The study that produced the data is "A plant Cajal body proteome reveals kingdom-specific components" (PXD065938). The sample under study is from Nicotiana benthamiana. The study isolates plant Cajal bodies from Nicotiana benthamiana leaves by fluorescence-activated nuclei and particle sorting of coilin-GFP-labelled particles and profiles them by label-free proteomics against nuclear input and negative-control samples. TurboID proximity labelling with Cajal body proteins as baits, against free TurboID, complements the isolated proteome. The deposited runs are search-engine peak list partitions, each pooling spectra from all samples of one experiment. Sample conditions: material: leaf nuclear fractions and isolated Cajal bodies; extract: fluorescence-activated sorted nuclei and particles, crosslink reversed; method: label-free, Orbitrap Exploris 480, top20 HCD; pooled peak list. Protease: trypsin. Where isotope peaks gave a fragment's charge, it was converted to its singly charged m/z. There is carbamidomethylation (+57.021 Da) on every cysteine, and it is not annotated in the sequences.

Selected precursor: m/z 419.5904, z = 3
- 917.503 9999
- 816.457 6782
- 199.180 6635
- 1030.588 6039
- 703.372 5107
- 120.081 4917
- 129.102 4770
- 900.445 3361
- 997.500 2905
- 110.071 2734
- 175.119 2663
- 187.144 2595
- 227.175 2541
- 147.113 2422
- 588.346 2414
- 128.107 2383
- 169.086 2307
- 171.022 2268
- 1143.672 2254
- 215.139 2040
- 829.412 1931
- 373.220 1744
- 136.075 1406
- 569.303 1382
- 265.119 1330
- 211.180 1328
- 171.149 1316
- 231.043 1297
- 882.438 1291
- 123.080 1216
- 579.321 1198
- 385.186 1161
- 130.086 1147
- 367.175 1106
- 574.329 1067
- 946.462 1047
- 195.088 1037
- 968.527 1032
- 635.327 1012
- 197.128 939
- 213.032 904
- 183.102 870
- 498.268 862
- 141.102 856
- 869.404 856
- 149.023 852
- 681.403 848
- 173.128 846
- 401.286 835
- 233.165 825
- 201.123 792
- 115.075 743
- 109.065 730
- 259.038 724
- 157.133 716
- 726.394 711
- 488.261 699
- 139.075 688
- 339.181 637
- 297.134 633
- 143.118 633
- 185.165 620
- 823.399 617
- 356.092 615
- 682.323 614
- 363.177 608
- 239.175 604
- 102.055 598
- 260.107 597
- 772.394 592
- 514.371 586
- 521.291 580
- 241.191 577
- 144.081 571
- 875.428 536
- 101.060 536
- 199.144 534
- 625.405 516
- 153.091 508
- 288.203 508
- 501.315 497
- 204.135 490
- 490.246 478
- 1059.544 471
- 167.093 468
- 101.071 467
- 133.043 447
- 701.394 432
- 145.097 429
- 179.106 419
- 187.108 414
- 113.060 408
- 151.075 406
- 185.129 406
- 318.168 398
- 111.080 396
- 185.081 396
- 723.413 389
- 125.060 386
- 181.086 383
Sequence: LLITLDSKPTR
Probability correct: 0.99
Chemical formula: C56H101N15O17 | Calculated mass: 1255.7500 Da | Precursor mass error: -0.5 ppm | Cleavages seen: 9 of 10 | Stretches of unproven order: P9-T10
Peaks accounted for: 175.119 is y1; 199.180 is a2; 227.175 is b2; 373.220 is y3; 501.315 is y4; 588.346 is y5; 703.372 is y6; 816.457 is y7; 917.503 is y8; 1030.588 is y9; 1143.672 is y10